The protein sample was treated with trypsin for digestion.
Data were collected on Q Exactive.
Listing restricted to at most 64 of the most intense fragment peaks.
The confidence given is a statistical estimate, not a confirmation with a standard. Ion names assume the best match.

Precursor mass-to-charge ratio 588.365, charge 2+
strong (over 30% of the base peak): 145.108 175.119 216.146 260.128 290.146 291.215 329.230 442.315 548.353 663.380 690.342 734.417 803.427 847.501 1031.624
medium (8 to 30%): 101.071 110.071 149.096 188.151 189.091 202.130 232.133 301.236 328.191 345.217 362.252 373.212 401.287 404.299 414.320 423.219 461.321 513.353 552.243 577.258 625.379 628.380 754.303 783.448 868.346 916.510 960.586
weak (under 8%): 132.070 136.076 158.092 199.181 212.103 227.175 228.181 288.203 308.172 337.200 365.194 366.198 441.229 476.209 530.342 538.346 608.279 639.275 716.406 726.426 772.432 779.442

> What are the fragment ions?
145.108: whole tag
188.151: a1
199.181: internal LI-CO
216.146: b1
227.175: internal LI
291.215: y1
301.236: a2
329.230: b2
404.299: y2
414.320: a3
442.315: b3
461.321: y3
513.353: b4
530.342: y4-H2O
548.353: y4
628.380: b5
663.380: y5
716.406: y6-H2O
734.417: y6
772.432: b7
847.501: y7
960.586: y8

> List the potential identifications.
[iTRAQ4plex]-ALIADSGLK[iTRAQ4plex]
Confidence: almost certain
Not ruled out: nothing close

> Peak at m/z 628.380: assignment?
m/z 628.380 represents b5, namely the first 5 residues (ALIAD), charge 1+.

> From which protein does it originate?
Succinate--CoA ligase [ADP-forming] subunit beta, mitochondrial (Sucla2, Q9Z2I9), residues 418 to 426.

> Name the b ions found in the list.
b1, b2, b3, b4, b5 and b7.

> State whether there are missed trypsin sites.
None present.